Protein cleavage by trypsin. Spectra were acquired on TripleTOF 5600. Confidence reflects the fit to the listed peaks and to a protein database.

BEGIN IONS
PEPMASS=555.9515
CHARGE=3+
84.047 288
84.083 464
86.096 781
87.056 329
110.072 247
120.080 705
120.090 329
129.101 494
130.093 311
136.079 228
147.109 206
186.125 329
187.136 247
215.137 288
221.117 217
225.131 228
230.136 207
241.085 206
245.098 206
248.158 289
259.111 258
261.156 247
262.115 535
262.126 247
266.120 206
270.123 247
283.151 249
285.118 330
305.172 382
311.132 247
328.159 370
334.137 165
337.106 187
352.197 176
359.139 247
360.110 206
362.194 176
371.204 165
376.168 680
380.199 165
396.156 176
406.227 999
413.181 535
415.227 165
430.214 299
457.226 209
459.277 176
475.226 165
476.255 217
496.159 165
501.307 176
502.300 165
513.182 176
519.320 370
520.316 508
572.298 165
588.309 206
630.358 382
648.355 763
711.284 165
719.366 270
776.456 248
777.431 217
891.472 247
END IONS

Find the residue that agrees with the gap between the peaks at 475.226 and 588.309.
Gap: 113.083 | Match: leucine or isoleucine (L/I) | Residue mass: 113.084

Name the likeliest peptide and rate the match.
FNNVLTSNGAEITGTK (firm, 99%)

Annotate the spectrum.
248.158 = y2; 406.227 = y4; 519.320 = y5; 648.355 = y6; 262.115 = b2; 475.226 = b4; 588.309 = b5; 129.101 = y1-H2O; 501.307 = y5-H2O; 380.199 = y8-NH3++; 359.139 = b3-NH3; 457.226 = b4-H2O; 328.159 = int(NNV); 86.096 = imm L/I; 87.056 = imm N; 120.080 = imm F